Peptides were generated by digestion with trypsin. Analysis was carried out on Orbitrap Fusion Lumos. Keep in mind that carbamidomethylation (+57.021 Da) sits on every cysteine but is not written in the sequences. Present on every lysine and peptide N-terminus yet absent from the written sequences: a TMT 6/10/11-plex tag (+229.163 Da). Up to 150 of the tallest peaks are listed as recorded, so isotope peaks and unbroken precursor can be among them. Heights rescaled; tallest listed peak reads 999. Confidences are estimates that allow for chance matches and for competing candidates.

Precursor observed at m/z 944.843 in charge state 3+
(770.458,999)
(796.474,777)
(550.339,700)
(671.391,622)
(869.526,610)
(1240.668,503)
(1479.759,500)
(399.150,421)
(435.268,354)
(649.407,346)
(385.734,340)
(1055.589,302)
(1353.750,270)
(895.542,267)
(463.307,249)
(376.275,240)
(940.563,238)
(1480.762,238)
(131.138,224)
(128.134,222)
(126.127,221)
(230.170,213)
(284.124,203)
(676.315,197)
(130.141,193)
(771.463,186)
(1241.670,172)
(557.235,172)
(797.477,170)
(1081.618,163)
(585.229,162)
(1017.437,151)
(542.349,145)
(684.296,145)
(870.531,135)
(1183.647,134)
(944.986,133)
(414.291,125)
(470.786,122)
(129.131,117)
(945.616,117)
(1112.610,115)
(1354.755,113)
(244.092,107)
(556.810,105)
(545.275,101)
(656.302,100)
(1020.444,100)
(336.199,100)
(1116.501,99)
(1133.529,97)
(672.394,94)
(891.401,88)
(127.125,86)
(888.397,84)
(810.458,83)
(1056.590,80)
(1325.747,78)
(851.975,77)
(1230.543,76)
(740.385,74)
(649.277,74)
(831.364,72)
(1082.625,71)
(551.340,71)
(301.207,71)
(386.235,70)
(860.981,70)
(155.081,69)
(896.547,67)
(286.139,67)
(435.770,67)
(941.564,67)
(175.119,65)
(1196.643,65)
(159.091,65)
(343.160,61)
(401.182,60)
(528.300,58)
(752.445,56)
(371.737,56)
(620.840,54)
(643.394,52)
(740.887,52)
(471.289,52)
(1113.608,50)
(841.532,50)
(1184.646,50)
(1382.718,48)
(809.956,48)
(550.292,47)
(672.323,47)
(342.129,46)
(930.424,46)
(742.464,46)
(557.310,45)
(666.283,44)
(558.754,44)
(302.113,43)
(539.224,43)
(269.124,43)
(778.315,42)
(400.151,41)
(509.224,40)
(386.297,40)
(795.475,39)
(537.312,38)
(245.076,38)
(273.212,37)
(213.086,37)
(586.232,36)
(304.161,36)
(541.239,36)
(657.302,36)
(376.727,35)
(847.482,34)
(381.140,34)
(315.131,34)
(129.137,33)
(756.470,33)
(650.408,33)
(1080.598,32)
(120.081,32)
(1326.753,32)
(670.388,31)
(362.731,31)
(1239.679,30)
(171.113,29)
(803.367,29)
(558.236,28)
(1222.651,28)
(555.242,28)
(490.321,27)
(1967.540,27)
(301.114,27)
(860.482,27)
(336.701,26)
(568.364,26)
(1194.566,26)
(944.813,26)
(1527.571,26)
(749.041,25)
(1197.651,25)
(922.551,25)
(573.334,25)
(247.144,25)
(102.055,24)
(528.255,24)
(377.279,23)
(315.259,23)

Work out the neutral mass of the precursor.
2831.507 Da; that is (m/z − 1.00728) times 3.

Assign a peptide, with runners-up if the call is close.
AIQEVVADGAGLPGEDWVFVSSK
Confidence: near certain

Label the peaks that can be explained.
376.275	y1 +K
463.307	y2 +S
550.339	y3 +S
649.407	y4 +V
796.474	y5 +F
895.542	y6 +V
1081.618	y7 +W
1196.643	y8 +D
1382.718	y10 +GE
1479.759	y11 +P
740.385	y11++
301.207	b1 +A
414.291	b2 +I
542.349	b3 +Q
671.391	b4 +E
770.458	b5 +V
869.526	b6 +V
940.563	b7 +A
1055.589	b8 +D
1112.610	b9 +G
1183.647	b10 +A
1240.668	b11 +G
1353.750	b12 +L
752.445	b5-H2O
922.551	b7-H2O
1222.651	b11-H2O
273.212	a1
386.297	a2
643.394	a4
742.464	a5
841.532	a6
155.081	internal-PG
171.113	internal-VA
244.092	internal-ADG
245.076	internal-ED
247.144	internal-VF
284.124	internal-PGE
286.139	internal-VAD
301.114	internal-DGAG
302.113	internal-DW
315.131	internal-ADGA
343.160	internal-VADG
399.150	internal-PGED
401.182	internal-DWV
585.229	internal-PGEDW
684.296	internal-PGEDWV
102.055	imm(E)
120.081	imm(F)
159.091	imm(W)
230.170	tag ion
126.127	reporter
127.125	reporter
128.134	reporter
129.131	reporter
129.137	reporter
130.141	reporter
131.138	reporter
377.279	y1 13C
400.151	internal-PGED 13C
551.340	y3 13C
586.232	internal-PGEDW 13C
650.408	y4 13C
672.394	b4 13C
740.887	y11++ 13C
771.463	b5 13C
797.477	y5 13C
870.531	b6 13C
896.547	y6 13C
941.564	b7 13C
1056.590	b8 13C
1082.625	y7 13C
1113.608	b9 13C
1184.646	b10 13C
1197.651	y8 13C
1241.670	b11 13C
1354.755	b12 13C
1480.762	y11 13C

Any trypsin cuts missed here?
None were missed.

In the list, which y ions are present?
y1, y2, y3, y4, y5, y6, y7, y8, y10 and y11.

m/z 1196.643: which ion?
The ion y8 accounts for m/z 1196.643: the last 8 residues (DWVFVSSK), charge 1+.

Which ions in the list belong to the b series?
b1, b2, b3, b4, b5, b6, b7, b8, b9, b10, b11 and b12.